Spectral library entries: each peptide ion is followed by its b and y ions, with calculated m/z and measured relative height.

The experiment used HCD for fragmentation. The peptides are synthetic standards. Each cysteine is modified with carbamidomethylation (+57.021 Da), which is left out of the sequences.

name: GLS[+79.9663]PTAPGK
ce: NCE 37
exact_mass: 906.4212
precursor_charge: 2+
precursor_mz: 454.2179
m_z: [147.113,171.113,204.134,285.666,301.187,338.111,372.224,473.272,570.325,737.323]
intensity: [20.0,14.0,19.0,6.0,100.0,5.0,21.0,10.0,18.0,1.0]
ann: ["y1","b2","y2","y6^2","y3","b3","y4","y5","y6","y7"]

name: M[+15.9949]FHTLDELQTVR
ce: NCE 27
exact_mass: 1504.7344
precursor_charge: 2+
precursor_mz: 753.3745
m_z: [175.119,274.187,295.111,375.235,432.170,503.294,533.218,606.323,616.378,646.302,679.857,745.420,761.329,860.447,890.371,973.531,1003.455,1074.579,1131.514,1211.638,1331.630,1358.706]
intensity: [14.0,5.0,7.0,8.0,34.0,9.0,16.0,100.0,8.0,7.0,8.0,29.0,11.0,38.0,3.0,48.0,3.0,77.0,3.0,18.0,2.0,2.0]
ann: ["y1","y2","b2","y3","b3","y4","b4","y10^2","y5","b5","y11^2","y6","b6","y7","b7","y8","b8","y9","b9","y10","b11","y11"]

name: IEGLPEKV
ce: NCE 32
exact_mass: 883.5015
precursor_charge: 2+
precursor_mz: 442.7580
m_z: [236.642,243.134,246.181,300.155,375.224,413.239,472.277,585.361,642.382,771.425]
intensity: [3.0,37.0,40.0,41.0,6.0,2.0,100.0,6.0,32.0,22.0]
ann: ["y4^2","b2","y2","b3","y3","b4","y4","y5","y6","y7"]

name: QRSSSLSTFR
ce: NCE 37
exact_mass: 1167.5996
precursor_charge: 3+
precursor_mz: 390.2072
m_z: [175.119,285.167,322.187,372.199,423.235,459.231,510.267,546.263,623.351,659.347,710.383]
intensity: [63.0,12.0,29.0,7.0,37.0,13.0,100.0,64.0,8.0,6.0,2.0]
ann: ["y1","b2","y2","b3","y3","b4","y4","b5","y5","b6","y6"]

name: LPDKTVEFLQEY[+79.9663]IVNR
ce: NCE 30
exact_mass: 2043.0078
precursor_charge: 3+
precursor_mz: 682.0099
m_z: [175.119,211.144,289.162,326.171,388.230,392.216,437.197,454.266,465.750,501.226,501.314,522.292,555.314,557.768,586.322,631.302,650.843,654.382,744.344,745.358,772.358,783.425,859.929,873.387,917.443,930.493,965.969,1001.445,1043.577,1114.529,1171.636,1261.598]
intensity: [10.0,5.0,31.0,3.0,33.0,3.0,9.0,5.0,20.0,28.0,29.0,14.0,4.0,15.0,9.0,2.0,8.0,6.0,74.0,25.0,9.0,30.0,4.0,100.0,7.0,69.0,24.0,20.0,46.0,9.0,10.0,2.0]
ann: ["y1","b2","y2","b3","y3","b7^2","y6^2","b4","b8^2","y7^2","y4","b9^2","b5","y8^2","b10^2","y9^2","b11^2","b6","y5","y11^2","b12^2","b7","y13^2","y6","y14^2","b8","y15^2","y7","b9","y8","b10","y9"]

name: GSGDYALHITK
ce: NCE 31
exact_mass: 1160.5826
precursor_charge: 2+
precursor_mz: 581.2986
m_z: [145.061,147.113,202.082,248.160,306.197,317.109,341.716,361.245,423.248,480.173,480.761,498.303,509.272,551.210,552.788,611.388,682.425,801.353,845.488,914.437,960.515,1015.484,1017.536]
intensity: [54.0,34.0,5.0,58.0,2.0,41.0,1.0,40.0,26.0,11.0,14.0,71.0,49.0,9.0,31.0,66.0,100.0,23.0,71.0,19.0,23.0,8.0,49.0]
ann: ["b2","y1","b3","y2","y5^2","b4","y6^2","y3","y7^2","b5","y8^2","y4","y9^2","b6","y10^2","y5","y6","b8","y7","b9","y8","b10","y9"]

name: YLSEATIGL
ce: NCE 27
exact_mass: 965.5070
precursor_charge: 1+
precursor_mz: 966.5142
m_z: [132.102,189.123,277.155,302.207,364.187,493.229,564.266,665.314,778.398]
intensity: [16.1,9.7,48.4,19.4,32.3,32.3,61.3,100.0,32.3]
ann: ["y1","y2","b2","y3","b3","b4","b5","b6","b7"]

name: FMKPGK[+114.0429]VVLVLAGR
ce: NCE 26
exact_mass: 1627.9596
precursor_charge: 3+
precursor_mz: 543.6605
m_z: [175.119,232.140,258.169,279.116,303.178,314.711,364.245,402.215,407.211,416.262,451.749,501.284,515.330,557.826,607.360,611.885,628.414,663.902,675.933,699.421,727.482,741.453,803.423,902.492,1001.560,1114.644]
intensity: [2.0,7.0,2.0,16.0,26.0,6.0,4.0,7.0,8.0,61.0,26.0,42.0,79.0,29.0,21.0,35.0,100.0,7.0,43.0,4.0,33.0,13.0,10.0,18.0,12.0,4.0]
ann: ["y1","y2","y5^2","b2","y3","y6^2","y7^2","b6^2","b3","y4","b7^2","b8^2","y5","b9^2","b10^2","y11^2","y6","b11^2","y12^2","b12^2","y7","y13^2","b6","b7","b8","b9"]

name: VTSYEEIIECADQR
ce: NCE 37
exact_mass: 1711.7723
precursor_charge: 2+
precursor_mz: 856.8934
m_z: [175.119,201.123,303.178,418.204,489.242,580.261,649.272,709.304,778.315,891.399,1004.483,1133.526,1262.568,1425.631,1512.663]
intensity: [15.0,11.0,100.0,4.0,7.0,1.0,26.0,3.0,41.0,60.0,36.0,28.0,19.0,5.0,8.0]
ann: ["y1","b2","y2","y3","y4","b5","y5","b6","y6","y7","y8","y9","y10","y11","y12"]

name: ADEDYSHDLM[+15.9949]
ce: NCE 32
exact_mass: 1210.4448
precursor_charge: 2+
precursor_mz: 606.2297
m_z: [166.053,187.071,279.137,316.114,391.163,394.164,431.141,448.676,467.165,531.223,570.711,594.204,618.255,681.236,781.319,818.295,896.345,933.322,1025.388,1046.406,1140.415]
intensity: [88.0,100.0,12.0,15.0,4.0,7.0,16.0,1.0,1.0,32.0,1.0,2.0,48.0,1.0,38.0,2.0,45.0,24.0,24.0,11.0,9.0]
ann: ["y1","b2","y2","b3","y6^2","y3","b4","y7^2","b8^2","y4","y9^2","b5","y5","b6","y6","b7","y7","b8","y8","b9","y9"]

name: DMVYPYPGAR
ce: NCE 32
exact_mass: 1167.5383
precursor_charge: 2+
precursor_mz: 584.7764
m_z: [175.119,247.075,330.677,346.143,400.230,412.208,563.294,660.346,823.410,922.478]
intensity: [3.0,63.0,9.0,26.0,17.0,6.0,6.0,100.0,44.0,11.0]
ann: ["y1","b2","y6^2","b3","y4","y7^2","y5","y6","y7","y8"]